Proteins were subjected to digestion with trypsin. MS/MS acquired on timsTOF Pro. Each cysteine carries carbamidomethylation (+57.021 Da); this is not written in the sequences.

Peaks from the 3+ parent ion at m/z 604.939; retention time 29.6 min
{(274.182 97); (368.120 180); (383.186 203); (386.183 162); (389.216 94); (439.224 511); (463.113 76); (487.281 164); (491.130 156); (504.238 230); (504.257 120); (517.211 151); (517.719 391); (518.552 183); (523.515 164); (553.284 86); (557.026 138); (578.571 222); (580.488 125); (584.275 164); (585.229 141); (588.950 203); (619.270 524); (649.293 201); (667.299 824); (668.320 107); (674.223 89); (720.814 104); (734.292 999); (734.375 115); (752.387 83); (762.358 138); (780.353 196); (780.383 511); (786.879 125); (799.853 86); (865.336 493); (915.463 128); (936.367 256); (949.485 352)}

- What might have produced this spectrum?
  1. SLVHDDLPAMDDDDVR, firm

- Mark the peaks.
  274.182 -> y2 | 389.216 -> y3 | 504.238 -> y4 | 619.270 -> y5 | 734.292 -> y6 | 865.336 -> y7 | 936.367 -> y8 | 517.211 -> y9^2+ | 667.299 -> b6 | 780.383 -> b7 | 439.224 -> b8^2+ | 649.293 -> b6-H2O | 752.387 -> a7 | 368.120 -> internal HDD